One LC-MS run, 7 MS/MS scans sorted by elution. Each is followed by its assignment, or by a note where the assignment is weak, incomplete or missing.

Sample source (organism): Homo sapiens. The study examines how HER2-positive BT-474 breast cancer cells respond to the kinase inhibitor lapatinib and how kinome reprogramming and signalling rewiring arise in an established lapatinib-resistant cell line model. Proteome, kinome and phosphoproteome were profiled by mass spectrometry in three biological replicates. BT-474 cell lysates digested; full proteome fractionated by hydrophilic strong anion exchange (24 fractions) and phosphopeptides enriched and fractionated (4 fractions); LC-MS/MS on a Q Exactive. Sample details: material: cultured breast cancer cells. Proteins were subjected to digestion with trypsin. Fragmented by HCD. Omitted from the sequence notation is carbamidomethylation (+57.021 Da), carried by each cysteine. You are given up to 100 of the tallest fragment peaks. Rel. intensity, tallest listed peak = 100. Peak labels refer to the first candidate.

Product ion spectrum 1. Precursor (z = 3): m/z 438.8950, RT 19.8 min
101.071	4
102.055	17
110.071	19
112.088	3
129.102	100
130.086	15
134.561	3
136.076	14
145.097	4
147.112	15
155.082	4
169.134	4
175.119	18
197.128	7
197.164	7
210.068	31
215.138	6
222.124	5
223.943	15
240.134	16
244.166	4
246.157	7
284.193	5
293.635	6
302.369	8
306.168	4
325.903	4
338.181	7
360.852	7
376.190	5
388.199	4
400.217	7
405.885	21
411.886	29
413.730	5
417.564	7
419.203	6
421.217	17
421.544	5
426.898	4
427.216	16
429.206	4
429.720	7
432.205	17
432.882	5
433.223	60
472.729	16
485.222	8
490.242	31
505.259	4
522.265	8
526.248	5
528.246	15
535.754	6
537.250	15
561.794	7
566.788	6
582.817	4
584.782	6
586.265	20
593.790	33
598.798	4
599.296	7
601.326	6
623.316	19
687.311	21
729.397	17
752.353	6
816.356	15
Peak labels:
- 102.06: immonium E
- 112.09: immonium R-NH3
- 136.08: immonium Y
- 175.12: y(1)
- 293.64: y(4)++
- 338.18: y(2)
- 417.56: p-CH4SO+++
- 421.22: y(3)-CH4SO
- 433.22: p-NH3+++
- 472.73: y(7)++
- 485.22: y(3)
- 522.27: y(4)-CH4SO
- 528.25: y(8)-H2O++
- 537.25: y(8)++
- 561.79: y(9)-CH4SO++
- 584.78: y(9)-H2O++
- 586.27: y(4)
- 593.79: y(9)++
- 623.32: y(5)-CH4SO
- 687.31: y(5)
- 752.35: y(6)-CH4SO
- 816.36: y(6)
Proposed sequence: KLEKETTM(ox)YR
Estimated confidence: 0.99
Alternative assignments: -

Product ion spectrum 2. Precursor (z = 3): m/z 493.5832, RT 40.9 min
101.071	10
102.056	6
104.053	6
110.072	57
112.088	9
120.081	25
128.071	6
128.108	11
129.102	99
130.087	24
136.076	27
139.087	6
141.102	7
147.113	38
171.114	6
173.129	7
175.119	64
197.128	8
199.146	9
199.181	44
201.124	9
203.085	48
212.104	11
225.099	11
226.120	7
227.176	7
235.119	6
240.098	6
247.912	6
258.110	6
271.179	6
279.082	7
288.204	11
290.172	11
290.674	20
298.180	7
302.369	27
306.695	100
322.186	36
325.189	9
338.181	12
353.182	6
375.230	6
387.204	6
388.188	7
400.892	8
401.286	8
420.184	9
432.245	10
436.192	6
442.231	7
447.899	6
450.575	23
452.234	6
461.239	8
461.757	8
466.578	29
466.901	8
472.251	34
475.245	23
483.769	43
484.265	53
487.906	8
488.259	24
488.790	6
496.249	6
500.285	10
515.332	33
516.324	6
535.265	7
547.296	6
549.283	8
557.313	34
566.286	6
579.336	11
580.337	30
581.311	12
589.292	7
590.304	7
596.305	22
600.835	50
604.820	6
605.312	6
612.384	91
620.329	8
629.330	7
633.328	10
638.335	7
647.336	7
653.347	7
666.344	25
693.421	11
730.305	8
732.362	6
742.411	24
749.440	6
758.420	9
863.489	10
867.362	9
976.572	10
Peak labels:
- 104.05: immonium M
- 110.07: immonium H
- 112.09: immonium R-NH3
- 175.12: y(1)
- 271.18: y(2)-NH3
- 279.08: b(2)
- 288.20: y(2)
- 298.18: y(5)-NH3++
- 306.70: y(5)++
- 325.19: int. PNI
- 338.18: int. SHL
- 375.23: y(6)++
- 400.89: y(10)+++
- 401.29: y(3)
- 432.25: y(7)++
- 472.25: p-CH4SO+++
- 487.91: p-NH3+++
- 488.79: y(8)++
- 515.33: y(4)
- 557.31: y(9)++
- 600.84: y(10)++
- 612.38: y(5)
- 730.31: b(6)
- 749.44: y(6)
- 863.49: y(7)
- 867.36: b(7)
- 976.57: y(8)
Proposed sequence: M(ox)MSHLNHPNIIR
Estimated confidence: 0.70
Alternative assignments: MM(ox)SHLNHPNIIR 0.30
Too few site-determining ions to place the modification firmly.

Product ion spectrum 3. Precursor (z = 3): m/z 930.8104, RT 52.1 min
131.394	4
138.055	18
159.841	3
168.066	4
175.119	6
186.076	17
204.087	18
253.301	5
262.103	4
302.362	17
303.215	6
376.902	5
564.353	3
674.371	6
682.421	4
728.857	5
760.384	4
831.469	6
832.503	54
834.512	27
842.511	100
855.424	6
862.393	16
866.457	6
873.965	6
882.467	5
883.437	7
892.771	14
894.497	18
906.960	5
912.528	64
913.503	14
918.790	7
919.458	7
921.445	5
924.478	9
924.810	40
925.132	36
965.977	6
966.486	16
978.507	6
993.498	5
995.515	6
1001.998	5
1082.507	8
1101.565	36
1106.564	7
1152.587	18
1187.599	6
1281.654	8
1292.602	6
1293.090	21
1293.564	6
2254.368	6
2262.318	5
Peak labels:
- 175.12: y(1)
- 303.22: y(2)
- 674.37: y(11)++
- 760.38: y(6)
- 924.48: p-H2O+++
- 924.81: p-NH3+++
- 978.51: y(8)
- 995.52: y(16)++
- 1101.57: y(18)++
- 1106.56: y(9)
- 1187.60: y(20)++
- 1281.65: y(22)++
Proposed sequence: INSTATPDQDRDKIKQFAAQEEKR picked at isotope +1
Estimated confidence: 0.70
Alternative assignments: IN(deam)STATPDQDRDKIKQFAAQEEKR 0.20
Either deamidation, or the instrument picked a heavier isotope.

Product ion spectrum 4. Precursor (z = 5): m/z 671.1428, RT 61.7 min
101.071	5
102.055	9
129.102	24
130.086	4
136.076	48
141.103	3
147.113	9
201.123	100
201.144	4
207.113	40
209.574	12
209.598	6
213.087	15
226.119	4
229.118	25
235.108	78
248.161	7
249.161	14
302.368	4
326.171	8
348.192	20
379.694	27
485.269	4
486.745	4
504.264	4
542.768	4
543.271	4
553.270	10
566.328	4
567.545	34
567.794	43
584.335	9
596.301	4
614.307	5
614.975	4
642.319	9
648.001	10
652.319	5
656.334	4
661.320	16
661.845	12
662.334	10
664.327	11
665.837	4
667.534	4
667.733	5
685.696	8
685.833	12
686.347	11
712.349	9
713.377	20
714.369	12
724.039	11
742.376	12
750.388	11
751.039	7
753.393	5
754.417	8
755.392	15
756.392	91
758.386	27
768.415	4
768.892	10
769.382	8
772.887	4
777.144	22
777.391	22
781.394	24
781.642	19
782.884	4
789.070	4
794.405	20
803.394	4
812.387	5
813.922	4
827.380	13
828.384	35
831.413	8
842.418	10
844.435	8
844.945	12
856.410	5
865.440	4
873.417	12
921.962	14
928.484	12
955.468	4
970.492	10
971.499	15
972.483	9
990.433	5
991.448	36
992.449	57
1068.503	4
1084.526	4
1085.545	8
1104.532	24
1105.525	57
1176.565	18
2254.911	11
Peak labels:
- 101.07: immonium Q
- 102.06: immonium E
- 129.10: y(1)-H2O
- 130.09: y(1)-NH3
- 147.11: y(1)
- 201.12: a(2)
- 229.12: b(2)
- 326.17: int. PDI
- 348.19: b(6)-H2O++
- 379.69: y(6)++
- 485.27: int. NKLE
- 486.75: y(8)++
- 542.77: b(9)++
- 543.27: b(9)++ 13C
- 566.33: b(5)-H2O
- 584.34: b(5)
- 614.98: y(16)+++
- 648.00: y(17)+++
- 661.32: y(5)
- 667.53: p-NH3^5
- 667.73: p-NH3^5 13C
- 685.70: y(18)+++
- 685.83: y(12)++
- 713.38: b(6)
- 724.04: y(19)+++
- 756.39: y(20)+++
- 758.39: y(6)
- 794.41: y(21)+++
- 813.92: y(14)++
- 842.42: b(7)
- 873.42: y(7)
- 921.96: y(16)++
- 955.47: y(8)-NH3
- 970.49: b(8)
- 971.50: y(17)++
- 972.48: y(8)
- 1084.53: b(9)
- 1085.55: y(19)++
Proposed sequence: DINKLEEQNPDIVSEKKPATEVDPTHFEK picked at isotope +1
Estimated confidence: 0.90
Alternative assignments: -

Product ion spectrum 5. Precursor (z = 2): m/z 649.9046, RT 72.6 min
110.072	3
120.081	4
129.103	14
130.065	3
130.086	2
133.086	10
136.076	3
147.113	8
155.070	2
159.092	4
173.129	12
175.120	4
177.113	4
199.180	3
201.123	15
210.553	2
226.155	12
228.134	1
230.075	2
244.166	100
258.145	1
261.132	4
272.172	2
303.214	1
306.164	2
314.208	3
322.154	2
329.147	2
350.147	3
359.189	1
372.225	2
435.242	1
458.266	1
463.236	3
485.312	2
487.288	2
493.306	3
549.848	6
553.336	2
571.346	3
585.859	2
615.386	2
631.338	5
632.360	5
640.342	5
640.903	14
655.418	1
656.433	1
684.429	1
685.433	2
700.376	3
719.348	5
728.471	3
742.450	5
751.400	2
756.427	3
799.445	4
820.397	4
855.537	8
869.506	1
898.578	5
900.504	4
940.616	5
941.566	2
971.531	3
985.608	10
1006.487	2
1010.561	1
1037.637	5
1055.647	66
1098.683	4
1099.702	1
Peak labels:
- 129.10: y(1)-H2O
- 130.09: y(1)-NH3
- 147.11: y(1)
- 173.13: a(2)
- 201.12: b(2)
- 226.16: y(2)-H2O
- 244.17: y(2)
- 258.15: int. LSG
- 314.21: b(3)
- 359.19: y(3)
- 372.23: int. KKD
- 458.27: b(5)
- 485.31: int. LKKD
- 487.29: y(4)
- 493.31: y(9)++
- 549.85: y(10)++
- 553.34: b(6)-H2O
- 571.35: b(6)
- 615.39: y(5)
- 640.90: p-H2O++
- 656.43: a(7)
- 684.43: b(7)
- 728.47: y(6)
- 898.58: y(8)
- 940.62: b(9)
- 985.61: y(9)
- 1037.64: b(10)-H2O
- 1055.65: b(10)
- 1098.68: y(10)
Proposed sequence: SLLSGLLKKDPK
Estimated confidence: 0.99
Alternative assignments: -

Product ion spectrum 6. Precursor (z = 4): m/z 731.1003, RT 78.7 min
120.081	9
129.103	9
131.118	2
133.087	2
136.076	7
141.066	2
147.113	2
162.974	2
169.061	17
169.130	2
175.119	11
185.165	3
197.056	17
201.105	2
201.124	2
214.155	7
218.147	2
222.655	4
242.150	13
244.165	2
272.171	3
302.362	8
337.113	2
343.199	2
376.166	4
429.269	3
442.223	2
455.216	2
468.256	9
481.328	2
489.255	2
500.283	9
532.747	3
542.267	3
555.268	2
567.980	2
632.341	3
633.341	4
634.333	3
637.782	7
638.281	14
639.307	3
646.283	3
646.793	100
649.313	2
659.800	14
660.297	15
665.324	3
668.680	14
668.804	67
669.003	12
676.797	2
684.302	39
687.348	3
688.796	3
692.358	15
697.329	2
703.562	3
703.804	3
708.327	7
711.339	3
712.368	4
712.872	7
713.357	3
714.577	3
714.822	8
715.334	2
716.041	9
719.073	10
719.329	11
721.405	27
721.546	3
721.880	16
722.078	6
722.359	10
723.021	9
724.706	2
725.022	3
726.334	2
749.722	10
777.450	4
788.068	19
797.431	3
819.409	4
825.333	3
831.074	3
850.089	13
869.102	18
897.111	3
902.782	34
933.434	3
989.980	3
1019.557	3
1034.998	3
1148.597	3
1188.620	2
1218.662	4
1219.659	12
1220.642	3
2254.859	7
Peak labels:
- 120.08: immonium F
- 175.12: y(1)
- 222.66: y(3)++
- 500.28: y(8)++
- 668.68: y(17)+++
- 692.36: y(18)+++
- 716.04: y(19)+++
- 721.88: y(12)-NH3++
- 749.72: y(20)+++
- 788.07: y(21)+++
- 831.07: y(22)+++
- 850.09: y(23)+++
- 869.10: y(24)+++
- 902.78: y(25)+++
Proposed sequence: (carb)-GDTGGEDTAAPGRFSFSPEPTLEDIRR
Estimated confidence: 0.90
Alternative assignments: -

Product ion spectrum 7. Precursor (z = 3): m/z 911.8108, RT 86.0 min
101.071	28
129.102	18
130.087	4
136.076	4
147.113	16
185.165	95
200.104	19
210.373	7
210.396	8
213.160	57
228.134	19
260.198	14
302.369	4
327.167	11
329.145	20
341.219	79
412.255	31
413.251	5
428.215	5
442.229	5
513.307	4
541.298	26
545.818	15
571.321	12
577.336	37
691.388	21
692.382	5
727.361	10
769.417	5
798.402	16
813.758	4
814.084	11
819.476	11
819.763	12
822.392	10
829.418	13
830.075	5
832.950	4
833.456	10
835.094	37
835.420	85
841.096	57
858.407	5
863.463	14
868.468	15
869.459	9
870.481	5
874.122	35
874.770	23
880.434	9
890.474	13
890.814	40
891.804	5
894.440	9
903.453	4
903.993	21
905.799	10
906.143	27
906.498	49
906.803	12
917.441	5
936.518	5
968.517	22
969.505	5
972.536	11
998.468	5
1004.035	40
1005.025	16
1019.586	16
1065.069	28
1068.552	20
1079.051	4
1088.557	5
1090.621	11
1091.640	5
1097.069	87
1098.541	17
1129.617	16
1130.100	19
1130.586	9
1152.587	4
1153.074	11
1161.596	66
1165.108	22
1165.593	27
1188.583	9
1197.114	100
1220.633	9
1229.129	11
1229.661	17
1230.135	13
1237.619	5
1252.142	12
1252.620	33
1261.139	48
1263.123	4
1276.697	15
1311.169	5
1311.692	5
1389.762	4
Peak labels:
- 101.07: immonium Q
- 129.10: y(1)-H2O
- 130.09: y(1)-NH3
- 136.08: immonium Y
- 147.11: y(1)
- 185.17: a(2)
- 200.10: int. QA
- 213.16: b(2)
- 228.13: int. VQ
- 260.20: y(2)
- 329.15: int. QAE
- 341.22: b(3)
- 412.26: b(4)
- 428.22: int. VQAE
- 513.31: a(5)
- 541.30: b(5)
- 545.82: y(10)++
- 577.34: y(5)
- 691.39: y(6)
- 727.36: b(7)
- 798.40: b(8)
- 819.48: y(7)
- 822.39: b(16)++
- 832.95: y(15)++
- 841.10: y(24)+++
- 868.47: y(16)++
- 890.47: p-CH4SO+++
- 903.99: y(17)++
- 905.80: p-H2O+++
- 906.14: p-NH3+++
- 906.50: y(8)
- 936.52: y(18)-CH4SO++
- 968.52: y(18)++
- 998.47: b(10)
- 1004.04: y(19)++
- 1019.59: y(9)
- 1065.07: y(21)-CH4SO++
- 1068.55: y(20)++
- 1079.05: b(21)++
- 1088.56: y(21)-NH3++
- 1090.62: y(10)
- 1097.07: y(21)++
- 1152.59: y(22)-H2O++
- 1153.07: y(22)-NH3++
- 1161.60: y(22)++
- 1165.11: y(23)-CH4SO++
- 1188.58: y(23)-NH3++
- 1197.11: y(23)++
- 1229.13: y(24)-CH4SO++
- 1237.62: b(24)++
- 1252.14: y(24)-H2O++
- 1252.62: y(24)-NH3++
- 1261.14: y(24)++
- 1276.70: y(12)
- 1389.76: y(13)
Proposed sequence: IVQAEGEAEAAKM(ox)LGEALSKNPGYIK
Estimated confidence: 0.99
Alternative assignments: -